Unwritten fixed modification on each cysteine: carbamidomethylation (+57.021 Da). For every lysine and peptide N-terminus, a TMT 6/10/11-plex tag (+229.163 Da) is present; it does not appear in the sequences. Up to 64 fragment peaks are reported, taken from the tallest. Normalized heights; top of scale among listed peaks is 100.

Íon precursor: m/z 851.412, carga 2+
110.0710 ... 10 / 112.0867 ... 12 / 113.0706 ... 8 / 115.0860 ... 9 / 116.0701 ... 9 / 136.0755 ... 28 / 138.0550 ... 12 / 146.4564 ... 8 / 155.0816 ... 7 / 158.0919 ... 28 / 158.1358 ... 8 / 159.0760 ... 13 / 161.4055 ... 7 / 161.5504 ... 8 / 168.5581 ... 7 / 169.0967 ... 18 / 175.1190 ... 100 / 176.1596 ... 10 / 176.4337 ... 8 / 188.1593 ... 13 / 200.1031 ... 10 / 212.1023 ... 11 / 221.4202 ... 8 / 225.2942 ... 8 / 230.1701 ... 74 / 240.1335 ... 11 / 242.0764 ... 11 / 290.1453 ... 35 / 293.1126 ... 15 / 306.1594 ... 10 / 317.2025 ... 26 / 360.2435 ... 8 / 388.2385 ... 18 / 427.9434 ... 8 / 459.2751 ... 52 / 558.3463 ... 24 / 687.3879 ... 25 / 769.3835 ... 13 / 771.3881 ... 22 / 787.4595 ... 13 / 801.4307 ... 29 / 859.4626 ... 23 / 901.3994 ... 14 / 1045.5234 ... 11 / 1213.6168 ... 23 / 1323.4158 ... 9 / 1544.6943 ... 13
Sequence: SAAVENPAAQEDDR - 0.99
Modifications: only the fixed ones
Molecular formula: C66[13C]4H113N20[15N]O28
Calculated monoisotopic mass: 1700.8168 Da
Share of listed intensity explained: 58%
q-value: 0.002
Measured neutral mass: 1700.809 Da
Order not shown by the fragments: P7-D12
Peak identities:
m/z 112.0867: imm(R-NH3)
m/z 158.0919: y1-NH3
m/z 169.0967: int PA
m/z 175.1190: y1
m/z 200.1031: int AQ
m/z 212.1023: int NP
m/z 230.1701: whole tag
m/z 240.1335: int PAA
m/z 290.1453: y2
m/z 317.2025: b1
m/z 360.2435: a2
m/z 388.2385: b2
m/z 459.2751: b3
m/z 558.3463: b4
m/z 687.3879: b5
m/z 801.4307: b6
m/z 901.3994: y8

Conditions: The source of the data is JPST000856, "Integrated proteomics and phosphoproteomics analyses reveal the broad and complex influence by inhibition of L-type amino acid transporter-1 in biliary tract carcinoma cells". The sample was prepared from Homo sapiens. Conditions of this sample: strain: KKU-100; material: biliary tract cancer cells; extract: whole proteome. Digestion: trypsin. The spectra were recorded on Q Exactive.